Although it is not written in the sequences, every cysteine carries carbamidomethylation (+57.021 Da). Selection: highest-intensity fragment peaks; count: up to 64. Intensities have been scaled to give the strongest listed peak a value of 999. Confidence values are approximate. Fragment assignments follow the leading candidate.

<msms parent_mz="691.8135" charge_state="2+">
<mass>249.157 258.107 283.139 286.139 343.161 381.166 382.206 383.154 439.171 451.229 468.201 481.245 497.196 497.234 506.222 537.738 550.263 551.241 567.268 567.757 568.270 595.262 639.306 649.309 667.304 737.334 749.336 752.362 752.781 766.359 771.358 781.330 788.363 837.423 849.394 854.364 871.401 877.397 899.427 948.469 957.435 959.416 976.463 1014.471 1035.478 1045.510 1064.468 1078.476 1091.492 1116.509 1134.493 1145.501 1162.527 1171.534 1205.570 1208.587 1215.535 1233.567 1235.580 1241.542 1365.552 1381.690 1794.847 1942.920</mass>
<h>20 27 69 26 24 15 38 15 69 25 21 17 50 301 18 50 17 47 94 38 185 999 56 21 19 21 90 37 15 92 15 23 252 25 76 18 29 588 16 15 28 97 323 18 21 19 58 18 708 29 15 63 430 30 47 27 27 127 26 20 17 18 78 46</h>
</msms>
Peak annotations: 258.107 is internal-DAA, 283.139 is internal-PGQ, 286.139 is internal-VDA, 343.161 is internal-QVD, 381.166 is internal-WHG, 382.206 is internal-VPGQ, 439.171 is b3, 497.234 is internal-PGQVD, 506.222 is y5, 537.738 is b10-NH3^2, 567.268 is a5, 568.270 is internal-PGQVDA, 595.262 is b5, 749.336 is b7, 788.363 is y8, 849.394 is a8, 877.397 is b8, 948.469 is a9, 976.463 is b9, 1064.468 is y11-NH3, 1091.492 is b10, 1145.501 is b11-NH3, 1162.527 is b11, 1205.570 is a12, 1215.535 is b12-H2O, 1233.567 is b12
Putative IDs:
#1 DWHGVPGQVDAAM	confident
Molecular formula: C60H87N17O19S
Intensity explained: 80%
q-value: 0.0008
Taxon: Homo sapiens
Termini: one end was not made by the enzyme
Order not shown by the fragments: D1-H3, G4-V5, P6-G7

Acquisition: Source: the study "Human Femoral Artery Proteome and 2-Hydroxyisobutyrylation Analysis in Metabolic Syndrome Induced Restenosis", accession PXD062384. The sample was sourced from Homo sapiens. Proteolysis was carried out with trypsin. Instrument for these spectra: timsTOF Pro. Charge deconvolution was applied to those fragments whose charge was readable.